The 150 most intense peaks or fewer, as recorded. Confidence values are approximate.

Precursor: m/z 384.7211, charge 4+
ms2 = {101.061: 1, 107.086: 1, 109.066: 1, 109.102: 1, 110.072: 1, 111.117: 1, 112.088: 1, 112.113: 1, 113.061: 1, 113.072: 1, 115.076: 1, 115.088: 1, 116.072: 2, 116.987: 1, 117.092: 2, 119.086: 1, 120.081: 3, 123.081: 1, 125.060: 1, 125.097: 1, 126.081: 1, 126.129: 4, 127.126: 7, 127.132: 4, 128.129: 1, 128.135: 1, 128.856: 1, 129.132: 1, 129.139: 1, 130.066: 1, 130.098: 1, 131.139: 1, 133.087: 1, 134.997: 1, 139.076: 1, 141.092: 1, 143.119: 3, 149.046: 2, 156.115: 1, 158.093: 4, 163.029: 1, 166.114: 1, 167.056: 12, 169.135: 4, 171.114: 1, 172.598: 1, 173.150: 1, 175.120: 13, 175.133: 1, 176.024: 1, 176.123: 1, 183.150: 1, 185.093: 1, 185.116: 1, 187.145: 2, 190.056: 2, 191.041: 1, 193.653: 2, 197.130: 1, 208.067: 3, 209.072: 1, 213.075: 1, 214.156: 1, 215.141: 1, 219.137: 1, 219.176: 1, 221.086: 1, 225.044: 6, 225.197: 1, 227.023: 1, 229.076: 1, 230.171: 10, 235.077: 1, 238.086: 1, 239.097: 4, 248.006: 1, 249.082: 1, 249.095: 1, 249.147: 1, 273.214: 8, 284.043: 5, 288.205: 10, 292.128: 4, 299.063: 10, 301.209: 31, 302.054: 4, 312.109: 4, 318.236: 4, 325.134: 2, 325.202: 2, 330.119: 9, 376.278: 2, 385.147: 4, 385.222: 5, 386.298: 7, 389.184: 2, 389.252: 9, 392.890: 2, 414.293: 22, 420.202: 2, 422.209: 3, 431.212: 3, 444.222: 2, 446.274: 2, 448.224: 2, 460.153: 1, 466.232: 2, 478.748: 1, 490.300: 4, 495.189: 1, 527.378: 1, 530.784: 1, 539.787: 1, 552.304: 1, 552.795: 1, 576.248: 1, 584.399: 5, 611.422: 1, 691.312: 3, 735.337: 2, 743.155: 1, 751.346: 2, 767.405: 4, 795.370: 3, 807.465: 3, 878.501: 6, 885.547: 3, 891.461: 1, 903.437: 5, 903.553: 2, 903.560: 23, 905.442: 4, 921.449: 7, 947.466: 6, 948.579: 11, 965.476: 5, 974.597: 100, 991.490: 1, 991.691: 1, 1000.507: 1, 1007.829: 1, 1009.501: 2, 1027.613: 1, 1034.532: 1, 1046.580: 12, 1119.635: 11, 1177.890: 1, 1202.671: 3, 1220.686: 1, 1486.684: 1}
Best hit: [TMT6plex]-AILGLPVDTTLR plus a calcium ion in place of two protons (+37.947 Da), site not determined (confidence 0.90)
Protein: Formate-dependent phosphoribosylglycinamide formyltransferase (purT, Q0KAH8); Measured neutral mass: 1534.855 Da
Annotated peaks:
* 112.09 = R-NH3 immonium
* 126.13 = reporter
* 127.13 = reporter
* 127.13 = reporter
* 128.13 = reporter
* 128.14 = reporter
* 129.13 = reporter
* 129.14 = reporter
* 131.14 = reporter
* 158.09 = y1-NH3
* 175.12 = y1
* 176.12 = y1 isotope
* 230.17 = cleaved tag
* 273.21 = a1
* 288.21 = y2
* 301.21 = b1
* 389.25 = y3
* 414.29 = b2
* 420.20 = y7^2+
* 490.30 = y4
* 527.38 = b3
* 552.80 = y10-H2O^2+
* 584.40 = b4
* 991.49 = y9-H2O
* 1009.50 = y9
* 1046.58 = b8

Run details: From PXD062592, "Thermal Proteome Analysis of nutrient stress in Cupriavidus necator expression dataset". Derived from Cupriavidus necator H16. Conditions of this sample: strain: H16; material: cells. For digestion, trypsin was used. The spectra were recorded on Q Exactive. Multiply charged fragments may be listed at their singly charged m/z, since the data were charge-deconvoluted.